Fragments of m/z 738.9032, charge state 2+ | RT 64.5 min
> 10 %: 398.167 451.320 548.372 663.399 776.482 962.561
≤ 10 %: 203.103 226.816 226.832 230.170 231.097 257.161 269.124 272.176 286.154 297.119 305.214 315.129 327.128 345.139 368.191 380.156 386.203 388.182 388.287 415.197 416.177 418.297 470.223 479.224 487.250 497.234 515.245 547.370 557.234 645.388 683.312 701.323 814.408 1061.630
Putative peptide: TEGGAVWLDPK[TMTpro] (confidence 99%)
Formula: C61[13C]7H106N14[15N]2O20
Calculated mass: 1475.7945 Da
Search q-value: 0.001
Measured neutral mass: 1475.792 Da
Stretches of unproven order: T1-E2
Identified fragments:
a2: 203.103
b2: 231.097
VW internal: 286.154
tag ion: 305.214
EGGA internal: 315.129
b4-H2O: 327.128
b4: 345.139
a5: 388.182
b5-H2O: 398.167
WLD internal: 415.197
b5: 416.177
y1: 451.320
a6: 487.250
b6-H2O: 497.234
b6: 515.245
y2: 548.372
y3-H2O: 645.388
y3: 663.399
b7-H2O: 683.312
b7: 701.323
y4: 776.482
b8: 814.408
y5: 962.561
y6: 1061.630

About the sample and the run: Proteins were subjected to digestion with trypsin. Note that the instrument was Orbitrap Fusion Lumos.